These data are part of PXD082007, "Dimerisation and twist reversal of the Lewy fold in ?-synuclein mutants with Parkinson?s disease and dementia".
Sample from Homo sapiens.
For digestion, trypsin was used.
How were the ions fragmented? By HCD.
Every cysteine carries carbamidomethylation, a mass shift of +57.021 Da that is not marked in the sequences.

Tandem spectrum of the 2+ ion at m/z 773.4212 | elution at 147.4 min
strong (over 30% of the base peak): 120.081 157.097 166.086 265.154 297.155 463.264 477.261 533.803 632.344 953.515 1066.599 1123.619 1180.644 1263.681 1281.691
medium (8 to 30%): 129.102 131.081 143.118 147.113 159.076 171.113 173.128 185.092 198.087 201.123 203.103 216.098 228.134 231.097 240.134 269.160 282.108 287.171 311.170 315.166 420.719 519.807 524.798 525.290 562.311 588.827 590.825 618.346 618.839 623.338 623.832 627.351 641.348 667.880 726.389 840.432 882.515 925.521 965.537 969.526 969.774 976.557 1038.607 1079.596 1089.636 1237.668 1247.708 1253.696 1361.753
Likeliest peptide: SPNGTIRNILGGTVF
Conf.: 0.99
Modified residues: none; Formula: C68H112N20O21; Explained intensity: 72%; Cleavage: one end was not made by the enzyme; Residues whose order the peaks leave open: S1-P2, G4-T5
Assigned peaks: y1 (166.086); y2 (265.154); y9 (976.557); y10 (1089.636); y12 (1247.708); y13 (1361.753); b2 (185.092); b7 (726.389); b8 (840.432); b8 2+ (420.719); b9 (953.515); b9 2+ (477.261); b10 (1066.599); b10 2+ (533.803); b11 (1123.619); b11 2+ (562.311); b12 (1180.644); b12 2+ (590.825); b13 (1281.691); b13 2+ (641.348); b3-NH3 (282.108); b10-H2O 2+ (524.798); b10-NH3 2+ (525.290); b13-H2O (1263.681); b13-H2O 2+ (632.344); a2 (157.097); a9 (925.521); a10 (1038.607); a13 (1253.696); internal-GT-CO (131.081); internal-LG-CO (143.118); internal-GT (159.076); internal-LG (171.113); internal-TV-CO (173.128); internal-GGT-H2O (198.087); internal-TV (201.123); internal-GGT (216.098); internal-NI (228.134); internal-GGTV (315.166); imm. F (120.081)